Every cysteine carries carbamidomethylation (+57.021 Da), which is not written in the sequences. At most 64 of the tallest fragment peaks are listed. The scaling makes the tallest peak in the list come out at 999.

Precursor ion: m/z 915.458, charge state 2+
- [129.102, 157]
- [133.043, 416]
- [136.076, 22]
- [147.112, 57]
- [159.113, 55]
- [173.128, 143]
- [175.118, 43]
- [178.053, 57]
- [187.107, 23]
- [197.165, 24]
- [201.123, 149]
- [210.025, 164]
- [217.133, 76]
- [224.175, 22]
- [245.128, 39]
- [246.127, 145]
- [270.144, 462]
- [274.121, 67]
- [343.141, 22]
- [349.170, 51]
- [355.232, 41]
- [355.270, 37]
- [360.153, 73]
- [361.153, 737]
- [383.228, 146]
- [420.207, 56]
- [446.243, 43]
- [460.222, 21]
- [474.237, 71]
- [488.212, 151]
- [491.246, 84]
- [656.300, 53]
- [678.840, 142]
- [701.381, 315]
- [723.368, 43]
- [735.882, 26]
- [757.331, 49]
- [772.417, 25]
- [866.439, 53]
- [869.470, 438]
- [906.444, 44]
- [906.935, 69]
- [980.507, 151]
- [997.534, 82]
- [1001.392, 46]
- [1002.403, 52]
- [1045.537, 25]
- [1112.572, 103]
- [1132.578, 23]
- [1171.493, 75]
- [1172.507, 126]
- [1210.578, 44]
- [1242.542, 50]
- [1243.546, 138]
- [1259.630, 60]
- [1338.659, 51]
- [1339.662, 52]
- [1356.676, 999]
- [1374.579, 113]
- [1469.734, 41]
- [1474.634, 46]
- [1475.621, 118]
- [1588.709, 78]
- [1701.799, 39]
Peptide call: SLCIPFDQPAPIAASDK, probability 0.99
Mods: only the fixed ones; Share of listed intensity explained: 68%; Backbone bonds with an ion: 12 of 16; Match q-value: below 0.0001; Order not fixed by the main ion series: S1-L2, F6-D7, P11-I12, S15-D16
Annotation: {"129.102": "y1-H2O", "133.043": "imm C(cam)", "147.112": "y1", "173.128": "a2", "201.123": "b2", "217.133": "int(PF-CO)", "245.128": "int(PF)", "246.127": "int(LC-CO)", "274.121": "int(LC)", "343.141": "b3-H2O", "349.170": "y3", "360.153": "int(PFD)", "361.153": "b3", "420.207": "y4", "446.243": "a4", "474.237": "b4", "488.212": "int(PFDQ)", "491.246": "y5", "656.300": "int(PFDQPA)", "678.840": "y13++", "701.381": "y7", "772.417": "y8", "869.470": "y9", "906.444": "p-H2O++", "906.935": "p-NH3++", "980.507": "y10-NH3", "997.534": "y10", "1259.630": "y12", "1338.659": "y13-H2O", "1339.662": "b12", "1356.676": "y13"}

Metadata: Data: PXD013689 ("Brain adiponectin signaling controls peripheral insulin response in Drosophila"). The sample originates from Drosophila melanogaster. Conditions of this sample: material: whole larvae lysate; extract: anti-Myc immunoprecipitation. Protein digestion was performed with trypsin. Acquisition was done on Q Exactive.